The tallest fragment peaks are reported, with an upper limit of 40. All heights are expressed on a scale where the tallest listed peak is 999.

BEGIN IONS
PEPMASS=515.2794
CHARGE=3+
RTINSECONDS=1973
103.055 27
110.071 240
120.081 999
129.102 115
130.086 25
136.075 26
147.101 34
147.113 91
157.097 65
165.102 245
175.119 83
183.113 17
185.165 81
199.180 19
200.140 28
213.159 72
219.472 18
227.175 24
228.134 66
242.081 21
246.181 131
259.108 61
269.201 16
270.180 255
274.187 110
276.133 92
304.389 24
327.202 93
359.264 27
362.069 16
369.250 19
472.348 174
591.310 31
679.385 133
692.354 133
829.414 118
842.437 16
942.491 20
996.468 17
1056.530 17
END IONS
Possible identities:
1. FQVLNIHTTSEVR (very high, 99%)
Modified residues: none; Formula: C68H110N20O21; Cleavages seen: 8 of 12; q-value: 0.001; Protein match: Brix domain-containing protein (PCOR1329_LOCUS30677, A0ABN9SLN5); Position in protein: 124-136; Measured neutral mass: 1542.816 Da; Residues the ladder does not order: F1-Q2, V3-L4, T9-E11
Peak labels:
ion	m/z
y1	175.119
y2	274.187
y5	591.310
y6	692.354
y7	829.414
y8	942.491
y9	1056.530
b2	276.133
b2-NH3	259.108
int(VL-CO)	185.165
int(QV-CO)	200.140
int(VL)	213.159
int(QV)	228.134
int(VLN)	327.202
immonium H	110.071
immonium F	120.081

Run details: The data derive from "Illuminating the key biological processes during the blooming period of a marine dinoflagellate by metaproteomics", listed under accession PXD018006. The analysed material came from Prorocentrum donghaiense. Trypsin digestion, Strata-X C18 desalting, high-pH reversed-phase fractionation into 10 fractions, each analysed twice by nano-LC-MS/MS on a Q Exactive HF, data-dependent top-30 acquisition, label-free. The sample: material: cells (field phytoplankton); setting: coastal sea, dinoflagellate bloom area; extract: tryptic peptides, high-pH reversed-phase fraction. Enzyme: trypsin. Setup: Q Exactive HF, HCD.